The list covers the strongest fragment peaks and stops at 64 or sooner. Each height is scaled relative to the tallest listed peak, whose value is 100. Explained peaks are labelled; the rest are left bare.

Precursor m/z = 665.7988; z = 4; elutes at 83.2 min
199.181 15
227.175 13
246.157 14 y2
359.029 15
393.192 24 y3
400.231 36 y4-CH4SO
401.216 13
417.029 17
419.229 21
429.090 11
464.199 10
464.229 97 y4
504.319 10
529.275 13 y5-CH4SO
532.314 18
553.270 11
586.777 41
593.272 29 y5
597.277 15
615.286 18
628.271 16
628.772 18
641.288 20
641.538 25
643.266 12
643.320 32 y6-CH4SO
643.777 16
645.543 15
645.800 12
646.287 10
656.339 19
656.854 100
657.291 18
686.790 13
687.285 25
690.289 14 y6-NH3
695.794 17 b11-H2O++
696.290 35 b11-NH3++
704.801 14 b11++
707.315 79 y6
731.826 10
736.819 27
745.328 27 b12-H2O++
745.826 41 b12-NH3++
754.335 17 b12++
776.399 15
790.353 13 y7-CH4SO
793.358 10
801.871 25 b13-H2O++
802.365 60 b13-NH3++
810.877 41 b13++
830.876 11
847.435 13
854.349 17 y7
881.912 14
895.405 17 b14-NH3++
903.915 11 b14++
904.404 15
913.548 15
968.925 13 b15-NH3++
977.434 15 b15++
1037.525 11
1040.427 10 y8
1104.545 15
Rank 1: QSYVNHDYYHTVLWM(ox)NEAM(ox)AR, 0.90
Modifications: oxidation on M15 and oxidation on M19 | Monoisotopic mass: 2659.1584 Da | Precursor mass error: +2.9 ppm | Intensity explained: 50% | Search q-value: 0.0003 | Protein's organism: Drosophila melanogaster | Measured neutral mass: 2659.166 Da | Order taken from the database: Q1-T11, A20-R21

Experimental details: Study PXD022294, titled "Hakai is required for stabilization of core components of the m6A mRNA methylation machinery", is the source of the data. Sample origin: Drosophila melanogaster. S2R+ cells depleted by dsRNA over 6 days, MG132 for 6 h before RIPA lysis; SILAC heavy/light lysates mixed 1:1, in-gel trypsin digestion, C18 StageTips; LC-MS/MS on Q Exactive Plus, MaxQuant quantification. Sample details: strain: S2R+; material: cells; silac mix: Hakai knockdown (heavy) vs lacZ control knockdown (light), forward. Protein digestion was performed with trypsin. Fragment spectra were generated by HCD and measured on Q Exactive Plus.